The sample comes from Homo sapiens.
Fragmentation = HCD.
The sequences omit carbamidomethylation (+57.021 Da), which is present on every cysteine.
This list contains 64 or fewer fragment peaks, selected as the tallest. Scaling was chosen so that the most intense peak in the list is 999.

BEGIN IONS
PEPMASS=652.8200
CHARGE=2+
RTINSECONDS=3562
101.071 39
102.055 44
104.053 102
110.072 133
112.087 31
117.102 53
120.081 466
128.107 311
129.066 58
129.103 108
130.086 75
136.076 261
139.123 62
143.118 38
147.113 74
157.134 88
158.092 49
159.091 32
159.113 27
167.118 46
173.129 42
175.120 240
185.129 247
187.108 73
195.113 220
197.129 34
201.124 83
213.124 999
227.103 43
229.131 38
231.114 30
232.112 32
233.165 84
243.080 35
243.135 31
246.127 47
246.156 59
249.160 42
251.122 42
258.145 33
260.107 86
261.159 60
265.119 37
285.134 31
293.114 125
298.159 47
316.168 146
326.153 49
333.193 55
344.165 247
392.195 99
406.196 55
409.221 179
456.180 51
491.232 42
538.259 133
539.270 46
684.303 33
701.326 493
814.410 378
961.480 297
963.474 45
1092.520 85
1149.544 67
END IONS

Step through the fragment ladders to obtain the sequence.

The precursor is at m/z 652.8200, its charge is 2+, and its neutral mass is 1303.625 Da.

y ladder (C-terminus first), start = water + proton (19.018):
y1 175.120: +156.102 = R
y2 246.156: +71.036 = A
y3 409.221: +163.065 = Y
y4 538.259: +129.038 = E
y5 701.326: +163.067 = Y
y6 814.410: +113.084 = L/I
y7 961.480: +147.070 = F
y8 1092.520: +131.040 = M
y9 1149.544: +57.024 = G
Gap from the last y ion to MH+: 155.09 = L/I with the terminal +42.01

b series, N-terminal end first, starting from the mass of a proton (1.007):
b? 213.124: +212.117 = residues not identified by this step
b? 344.165: +131.041 = M
b? 491.232: +147.067 = F

Calculated mass 1303.627 Da; matched peptide [Acetyl]-LGMFLYEYAR. Note that the steps do not separate L from I.

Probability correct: 99%
Identified fragments: [(213.12, "b2"), (701.33, "y5"), (120.08, "imm. F"), (814.41, "y6"), (128.11, "a1"), (961.48, "y7"), (136.08, "imm. Y"), (185.13, "a2"), (344.17, "b3"), (175.12, "y1"), (195.11, "b2-18"), (409.22, "y3"), (316.17, "a3"), (538.26, "y4"), (293.11, "YE internal"), (104.05, "imm. M"), (392.20, "y3-17"), (1092.52, "y8"), (233.17, "FL-28 internal"), (1149.54, "y9"), (261.16, "FL internal"), (246.16, "y2"), (406.20, "LYE internal"), (456.18, "YEY internal"), (158.09, "y1-17"), (326.15, "b3-18"), (102.06, "imm. E"), (491.23, "b4"), (229.13, "y2-17"), (265.12, "YE-28 internal"), (684.30, "y5-17"), (112.09, "imm. R-17")]